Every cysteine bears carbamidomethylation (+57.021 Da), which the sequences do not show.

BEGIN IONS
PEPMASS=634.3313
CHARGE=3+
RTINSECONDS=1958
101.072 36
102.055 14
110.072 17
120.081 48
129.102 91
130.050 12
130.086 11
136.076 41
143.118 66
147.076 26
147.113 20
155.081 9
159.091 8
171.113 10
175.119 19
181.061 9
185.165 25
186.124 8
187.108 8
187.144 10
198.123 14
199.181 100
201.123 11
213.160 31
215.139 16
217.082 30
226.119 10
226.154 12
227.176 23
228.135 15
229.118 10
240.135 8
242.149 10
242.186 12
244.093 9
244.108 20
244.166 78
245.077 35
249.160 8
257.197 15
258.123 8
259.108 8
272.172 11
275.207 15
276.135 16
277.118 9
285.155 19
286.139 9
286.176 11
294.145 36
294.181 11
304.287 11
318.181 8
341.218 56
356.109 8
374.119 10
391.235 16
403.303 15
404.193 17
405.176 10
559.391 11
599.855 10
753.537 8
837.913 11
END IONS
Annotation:
147.11	y1 +K
275.21	y2 +K
403.30	y3 +K
559.39	y5 +GV
837.91	y15++
227.18	b2 +LL
129.10	y1-H2O
130.09	y1-NH3
257.20	y2-H2O
199.18	a2
102.06	immonium E
Likeliest peptide: LLDEEDAANELEGVKKK 90%
Error: -3.6 ppm | Explained intensity: 25% | Bond coverage: 5 of 16 | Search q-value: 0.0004 | Measured neutral mass: 1899.972 Da

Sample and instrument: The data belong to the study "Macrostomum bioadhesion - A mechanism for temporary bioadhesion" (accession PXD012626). The sample was obtained from Macrostomum lignano. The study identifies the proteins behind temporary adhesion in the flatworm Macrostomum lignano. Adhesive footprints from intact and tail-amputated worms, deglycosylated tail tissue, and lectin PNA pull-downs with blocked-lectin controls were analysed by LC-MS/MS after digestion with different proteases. Recorded for this sample: strain: DV1. Enzymatic digestion was performed using trypsin. Spectra were acquired by HCD fragmentation; the instrument was Q Exactive.